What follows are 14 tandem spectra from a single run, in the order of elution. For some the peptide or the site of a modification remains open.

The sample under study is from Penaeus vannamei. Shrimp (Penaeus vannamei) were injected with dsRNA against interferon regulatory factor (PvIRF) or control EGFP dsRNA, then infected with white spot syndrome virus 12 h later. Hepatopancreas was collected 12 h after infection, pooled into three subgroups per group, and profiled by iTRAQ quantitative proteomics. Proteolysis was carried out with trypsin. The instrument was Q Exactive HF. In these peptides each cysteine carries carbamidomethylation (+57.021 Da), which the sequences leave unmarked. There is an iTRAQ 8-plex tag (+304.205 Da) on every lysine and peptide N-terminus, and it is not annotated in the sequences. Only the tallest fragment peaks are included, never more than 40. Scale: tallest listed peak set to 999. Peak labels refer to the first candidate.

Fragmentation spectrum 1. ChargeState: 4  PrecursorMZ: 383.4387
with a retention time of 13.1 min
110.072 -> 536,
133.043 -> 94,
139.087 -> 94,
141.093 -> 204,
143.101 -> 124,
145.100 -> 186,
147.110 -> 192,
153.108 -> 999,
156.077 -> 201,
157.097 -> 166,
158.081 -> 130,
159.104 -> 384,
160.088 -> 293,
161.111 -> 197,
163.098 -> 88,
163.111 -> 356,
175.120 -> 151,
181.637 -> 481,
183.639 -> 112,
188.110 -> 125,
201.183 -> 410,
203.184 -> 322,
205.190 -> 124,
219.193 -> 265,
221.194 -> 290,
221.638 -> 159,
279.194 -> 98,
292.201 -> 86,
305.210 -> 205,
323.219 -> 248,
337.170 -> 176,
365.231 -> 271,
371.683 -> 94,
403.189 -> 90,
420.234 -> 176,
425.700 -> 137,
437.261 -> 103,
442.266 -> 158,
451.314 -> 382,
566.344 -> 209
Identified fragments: 110.072 Imm-H, 133.043 Imm-C(cam), 221.638 b(1)^2, 337.170 b(3)^2, 442.266 b(1), 451.314 y(1)
Best match: HACCCSK [85%]

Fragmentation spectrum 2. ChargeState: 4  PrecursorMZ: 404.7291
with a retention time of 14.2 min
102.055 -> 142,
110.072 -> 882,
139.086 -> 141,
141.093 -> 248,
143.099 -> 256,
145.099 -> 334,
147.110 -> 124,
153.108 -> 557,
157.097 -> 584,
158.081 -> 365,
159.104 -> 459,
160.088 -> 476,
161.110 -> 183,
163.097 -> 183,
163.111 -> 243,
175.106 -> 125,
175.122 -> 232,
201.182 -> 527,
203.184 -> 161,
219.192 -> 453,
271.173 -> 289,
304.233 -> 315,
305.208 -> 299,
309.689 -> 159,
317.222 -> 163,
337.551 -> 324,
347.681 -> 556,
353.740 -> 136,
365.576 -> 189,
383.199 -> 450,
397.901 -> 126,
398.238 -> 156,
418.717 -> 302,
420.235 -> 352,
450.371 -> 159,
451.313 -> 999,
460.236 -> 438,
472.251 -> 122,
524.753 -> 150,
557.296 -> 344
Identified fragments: 102.055 Imm-E, 110.072 Imm-H, 347.681 b(3)^2, 383.199 b(4)^2, 418.717 b(5)^2, 420.235 b(1), 451.313 y(1), 460.236 b(6)-H2O^2, 524.753 b(7)-H2O^2, 557.296 b(2)
Best match: DHHAATEVK [99%]

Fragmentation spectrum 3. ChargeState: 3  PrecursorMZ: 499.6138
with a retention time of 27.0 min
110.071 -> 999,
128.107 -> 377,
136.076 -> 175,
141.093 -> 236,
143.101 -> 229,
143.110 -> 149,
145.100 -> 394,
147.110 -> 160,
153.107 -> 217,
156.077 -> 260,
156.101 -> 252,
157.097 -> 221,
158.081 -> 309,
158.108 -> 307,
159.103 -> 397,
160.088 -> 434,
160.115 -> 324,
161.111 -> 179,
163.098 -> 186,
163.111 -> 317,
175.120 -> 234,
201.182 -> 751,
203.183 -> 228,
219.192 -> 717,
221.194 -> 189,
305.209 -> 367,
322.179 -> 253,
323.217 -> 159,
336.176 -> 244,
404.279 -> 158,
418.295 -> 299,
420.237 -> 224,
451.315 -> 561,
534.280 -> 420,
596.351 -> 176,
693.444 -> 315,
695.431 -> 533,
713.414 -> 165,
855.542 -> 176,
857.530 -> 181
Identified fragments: 110.071 Imm-H, 305.209 tag ion, 336.176 b(3)^2, 420.237 b(1), 451.315 y(1), 534.280 b(2), 713.414 y(3)
Best match: DNHIDFK [90%]

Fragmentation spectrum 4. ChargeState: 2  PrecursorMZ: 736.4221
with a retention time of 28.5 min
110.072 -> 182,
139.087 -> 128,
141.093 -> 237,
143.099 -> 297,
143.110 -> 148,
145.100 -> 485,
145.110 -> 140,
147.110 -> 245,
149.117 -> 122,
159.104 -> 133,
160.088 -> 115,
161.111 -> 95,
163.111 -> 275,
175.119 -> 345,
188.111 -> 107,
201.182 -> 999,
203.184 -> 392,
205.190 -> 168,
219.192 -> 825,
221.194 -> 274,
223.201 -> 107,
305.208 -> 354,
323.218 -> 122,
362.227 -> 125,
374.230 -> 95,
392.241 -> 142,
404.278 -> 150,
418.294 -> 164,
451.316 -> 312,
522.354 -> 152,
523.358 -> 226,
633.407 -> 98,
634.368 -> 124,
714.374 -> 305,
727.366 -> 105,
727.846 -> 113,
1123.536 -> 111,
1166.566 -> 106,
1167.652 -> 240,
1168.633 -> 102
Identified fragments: 392.241 b(1), 451.316 y(1), 634.368 b(3)
Best match: SLELNCK [90%]

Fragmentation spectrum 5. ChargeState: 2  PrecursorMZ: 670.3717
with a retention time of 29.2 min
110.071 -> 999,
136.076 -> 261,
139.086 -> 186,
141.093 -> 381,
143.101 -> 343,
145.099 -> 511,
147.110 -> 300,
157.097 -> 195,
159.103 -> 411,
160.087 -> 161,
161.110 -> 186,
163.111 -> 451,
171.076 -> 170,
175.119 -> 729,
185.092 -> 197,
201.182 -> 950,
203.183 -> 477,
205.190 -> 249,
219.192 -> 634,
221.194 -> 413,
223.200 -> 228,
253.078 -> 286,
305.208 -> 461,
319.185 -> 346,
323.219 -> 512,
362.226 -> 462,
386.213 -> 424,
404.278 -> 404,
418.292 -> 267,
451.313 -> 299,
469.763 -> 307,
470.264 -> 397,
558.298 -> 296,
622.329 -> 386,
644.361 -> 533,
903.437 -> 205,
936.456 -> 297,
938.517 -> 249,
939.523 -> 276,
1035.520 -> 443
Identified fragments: 136.076 Imm-Y, 175.119 y(1), 404.278 b(1), 622.329 y(5), 936.456 y(8)
Best match: VQADNYIGR [90%]

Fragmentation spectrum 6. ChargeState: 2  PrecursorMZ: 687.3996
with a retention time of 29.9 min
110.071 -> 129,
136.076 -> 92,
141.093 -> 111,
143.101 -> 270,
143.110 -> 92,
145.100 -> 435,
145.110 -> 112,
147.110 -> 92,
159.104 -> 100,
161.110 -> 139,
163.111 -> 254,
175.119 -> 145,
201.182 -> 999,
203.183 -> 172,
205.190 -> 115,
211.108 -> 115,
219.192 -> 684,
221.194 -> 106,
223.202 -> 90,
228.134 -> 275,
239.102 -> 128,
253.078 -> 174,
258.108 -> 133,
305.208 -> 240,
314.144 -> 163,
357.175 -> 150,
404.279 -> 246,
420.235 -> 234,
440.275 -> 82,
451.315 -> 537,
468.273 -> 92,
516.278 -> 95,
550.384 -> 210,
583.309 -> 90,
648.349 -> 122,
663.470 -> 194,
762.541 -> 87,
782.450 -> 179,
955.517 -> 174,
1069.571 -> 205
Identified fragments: 404.279 b(1), 451.315 y(1), 648.349 b(3)
Best match: VEDGAFK [90%]

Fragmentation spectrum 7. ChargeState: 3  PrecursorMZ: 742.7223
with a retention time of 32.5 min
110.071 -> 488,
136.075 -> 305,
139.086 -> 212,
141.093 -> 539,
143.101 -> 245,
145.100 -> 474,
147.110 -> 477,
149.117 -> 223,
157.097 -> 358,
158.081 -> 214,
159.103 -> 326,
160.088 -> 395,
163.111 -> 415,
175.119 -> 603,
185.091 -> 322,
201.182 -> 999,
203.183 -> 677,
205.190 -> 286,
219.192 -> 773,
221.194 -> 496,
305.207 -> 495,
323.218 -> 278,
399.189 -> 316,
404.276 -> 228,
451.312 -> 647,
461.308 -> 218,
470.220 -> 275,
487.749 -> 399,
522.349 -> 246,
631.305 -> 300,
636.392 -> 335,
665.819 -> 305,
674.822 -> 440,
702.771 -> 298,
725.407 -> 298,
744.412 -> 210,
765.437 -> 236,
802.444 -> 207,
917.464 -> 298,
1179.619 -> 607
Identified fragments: 451.312 y(1), 461.308 b(1), 487.749 b(5)^2, 522.349 y(2), 631.305 b(8)^2, 636.392 y(3), 665.819 b(9)-H2O^2, 674.822 b(9)^2, 765.437 y(4)
Best match: RPWDDGTESLENAK [99%]

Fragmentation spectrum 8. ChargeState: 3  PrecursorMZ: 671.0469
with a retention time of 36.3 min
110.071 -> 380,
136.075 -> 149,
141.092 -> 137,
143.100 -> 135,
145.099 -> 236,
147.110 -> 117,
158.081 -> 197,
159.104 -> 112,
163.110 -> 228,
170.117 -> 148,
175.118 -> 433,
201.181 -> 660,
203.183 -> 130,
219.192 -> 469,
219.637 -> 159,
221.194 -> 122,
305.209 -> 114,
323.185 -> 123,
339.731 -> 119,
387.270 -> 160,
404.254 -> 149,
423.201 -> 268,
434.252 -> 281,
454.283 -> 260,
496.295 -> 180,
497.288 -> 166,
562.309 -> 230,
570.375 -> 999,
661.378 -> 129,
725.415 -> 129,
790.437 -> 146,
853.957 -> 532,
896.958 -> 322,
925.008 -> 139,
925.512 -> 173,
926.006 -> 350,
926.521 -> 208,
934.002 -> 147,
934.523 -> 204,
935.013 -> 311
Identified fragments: 175.118 y(1), 305.209 tag ion, 339.731 y(3)^2, 404.254 y(4)^2, 434.252 b(1), 562.309 b(2), 661.378 b(3), 725.415 y(10)^2, 790.437 b(4)
Best match: EQVESVVEEAKR [99%]

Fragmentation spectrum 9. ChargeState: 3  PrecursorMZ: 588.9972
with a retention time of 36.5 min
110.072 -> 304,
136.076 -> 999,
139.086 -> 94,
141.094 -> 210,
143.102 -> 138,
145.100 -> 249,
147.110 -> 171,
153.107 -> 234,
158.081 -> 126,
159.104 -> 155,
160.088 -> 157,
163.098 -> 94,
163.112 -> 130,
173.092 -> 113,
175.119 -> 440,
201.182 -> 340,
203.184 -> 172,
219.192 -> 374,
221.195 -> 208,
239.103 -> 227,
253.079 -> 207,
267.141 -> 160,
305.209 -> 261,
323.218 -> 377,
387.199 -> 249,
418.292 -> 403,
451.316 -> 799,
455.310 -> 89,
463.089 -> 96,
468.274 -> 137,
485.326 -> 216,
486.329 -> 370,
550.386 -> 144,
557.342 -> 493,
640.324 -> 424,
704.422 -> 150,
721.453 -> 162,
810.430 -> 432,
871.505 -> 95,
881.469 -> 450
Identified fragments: 136.076 Imm-Y, 451.316 y(1), 468.274 b(1), 550.386 y(2), 640.324 b(3), 704.422 y(4)-NH3, 721.453 y(4), 810.430 b(5), 881.469 b(6)
Best match: YGDLGAYGNVK [99%]

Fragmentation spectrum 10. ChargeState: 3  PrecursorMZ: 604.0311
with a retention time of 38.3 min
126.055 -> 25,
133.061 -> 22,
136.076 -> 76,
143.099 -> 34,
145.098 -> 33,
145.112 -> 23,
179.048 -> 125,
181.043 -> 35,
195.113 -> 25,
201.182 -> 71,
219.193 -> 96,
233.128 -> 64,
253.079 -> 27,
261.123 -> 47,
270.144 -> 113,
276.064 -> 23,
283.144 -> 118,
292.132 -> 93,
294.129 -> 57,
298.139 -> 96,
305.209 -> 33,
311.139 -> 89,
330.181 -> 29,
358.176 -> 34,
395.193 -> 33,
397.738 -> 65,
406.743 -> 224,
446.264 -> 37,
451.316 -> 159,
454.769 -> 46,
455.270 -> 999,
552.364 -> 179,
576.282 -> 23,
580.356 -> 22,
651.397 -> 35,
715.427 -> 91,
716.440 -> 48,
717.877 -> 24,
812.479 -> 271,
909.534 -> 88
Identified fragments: 451.316 y(1), 580.356 y(2), 651.397 y(3)
Best match: NLALTTQIAEK [90%]

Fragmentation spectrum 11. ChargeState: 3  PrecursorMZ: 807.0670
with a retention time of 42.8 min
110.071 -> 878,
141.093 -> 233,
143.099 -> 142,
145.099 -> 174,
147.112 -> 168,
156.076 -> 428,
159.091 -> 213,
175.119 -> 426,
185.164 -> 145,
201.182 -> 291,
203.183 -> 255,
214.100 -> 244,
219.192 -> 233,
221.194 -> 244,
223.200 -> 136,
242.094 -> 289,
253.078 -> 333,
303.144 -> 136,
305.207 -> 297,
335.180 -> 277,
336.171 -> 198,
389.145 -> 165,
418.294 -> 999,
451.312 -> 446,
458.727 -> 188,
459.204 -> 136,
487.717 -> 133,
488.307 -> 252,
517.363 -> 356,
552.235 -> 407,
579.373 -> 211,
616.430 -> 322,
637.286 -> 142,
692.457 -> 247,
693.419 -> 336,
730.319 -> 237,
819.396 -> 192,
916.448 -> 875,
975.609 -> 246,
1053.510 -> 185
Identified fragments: 110.071 Imm-H, 159.091 Imm-W, 175.119 y(1), 418.294 b(1), 458.727 y(9)^2, 517.363 b(2), 616.430 b(3), 819.396 y(8), 916.448 y(9), 1053.510 y(10)
Best match: LVVWCGTMDHPGVQGESSR [90%]

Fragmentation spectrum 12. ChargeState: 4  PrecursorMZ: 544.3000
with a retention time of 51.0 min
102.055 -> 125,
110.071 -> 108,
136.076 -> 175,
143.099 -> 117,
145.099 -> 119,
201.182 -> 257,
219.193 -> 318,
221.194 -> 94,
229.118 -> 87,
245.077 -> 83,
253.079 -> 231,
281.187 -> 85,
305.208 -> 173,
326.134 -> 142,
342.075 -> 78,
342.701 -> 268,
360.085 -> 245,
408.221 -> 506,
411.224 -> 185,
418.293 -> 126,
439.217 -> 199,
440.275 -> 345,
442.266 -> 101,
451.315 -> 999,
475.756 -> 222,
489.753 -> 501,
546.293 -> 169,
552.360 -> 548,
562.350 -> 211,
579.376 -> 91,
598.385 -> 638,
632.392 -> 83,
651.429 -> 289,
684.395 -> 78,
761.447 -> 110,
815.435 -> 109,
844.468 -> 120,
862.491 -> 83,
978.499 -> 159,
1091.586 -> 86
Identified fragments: 102.055 Imm-E, 110.071 Imm-H, 136.076 Imm-Y, 229.118 int(ID), 245.077 int(DE), 305.208 tag ion, 342.701 b(3)^2, 408.221 b(4)^2, 442.266 b(1), 451.315 y(1), 489.753 b(5)^2, 546.293 b(6)^2, 562.350 y(2)-NH3, 579.376 y(2), 684.395 b(3), 815.435 b(4), 978.499 b(5), 1091.586 b(6)
Best match: HLEMYLIDEFQK [99%]

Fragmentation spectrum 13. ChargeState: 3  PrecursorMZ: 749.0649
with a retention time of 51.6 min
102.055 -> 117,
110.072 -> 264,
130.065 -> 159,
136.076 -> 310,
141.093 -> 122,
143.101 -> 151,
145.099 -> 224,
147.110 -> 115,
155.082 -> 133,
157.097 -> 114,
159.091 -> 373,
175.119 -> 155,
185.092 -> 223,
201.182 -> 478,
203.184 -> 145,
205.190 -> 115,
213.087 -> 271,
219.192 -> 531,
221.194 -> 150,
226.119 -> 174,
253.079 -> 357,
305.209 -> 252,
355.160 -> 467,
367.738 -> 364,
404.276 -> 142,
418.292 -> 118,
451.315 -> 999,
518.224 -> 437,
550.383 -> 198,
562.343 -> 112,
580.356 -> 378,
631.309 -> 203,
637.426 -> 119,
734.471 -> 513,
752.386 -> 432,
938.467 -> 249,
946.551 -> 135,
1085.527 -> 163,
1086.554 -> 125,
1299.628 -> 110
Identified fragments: 159.091 Imm-W, 367.738 y(4)^2, 451.315 y(1), 550.383 y(2), 637.426 y(3), 734.471 y(4), 752.386 b(4), 938.467 b(5), 946.551 y(6), 1085.527 b(6), 1299.628 b(8)
Best match: FQGDWFVDPDPSVK [99%]

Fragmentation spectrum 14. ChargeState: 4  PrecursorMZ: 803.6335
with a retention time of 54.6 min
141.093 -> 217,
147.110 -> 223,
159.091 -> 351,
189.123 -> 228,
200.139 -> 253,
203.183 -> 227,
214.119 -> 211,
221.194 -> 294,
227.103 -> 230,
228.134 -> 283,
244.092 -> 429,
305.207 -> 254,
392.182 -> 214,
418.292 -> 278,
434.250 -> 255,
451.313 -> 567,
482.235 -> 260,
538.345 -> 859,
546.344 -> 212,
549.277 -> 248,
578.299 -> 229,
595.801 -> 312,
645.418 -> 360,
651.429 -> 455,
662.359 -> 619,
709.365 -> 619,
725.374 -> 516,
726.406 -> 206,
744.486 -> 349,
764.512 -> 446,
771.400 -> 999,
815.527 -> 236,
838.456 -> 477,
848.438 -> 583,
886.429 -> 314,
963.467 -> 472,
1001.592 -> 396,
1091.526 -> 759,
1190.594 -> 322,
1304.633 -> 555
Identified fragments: 159.091 Imm-W, 578.299 b(3), 725.374 b(4), 771.400 y(7), 838.456 b(5), 886.429 y(8)
Best match: GESFLPDNDGFNQWDSLVDPSVESPR [60%]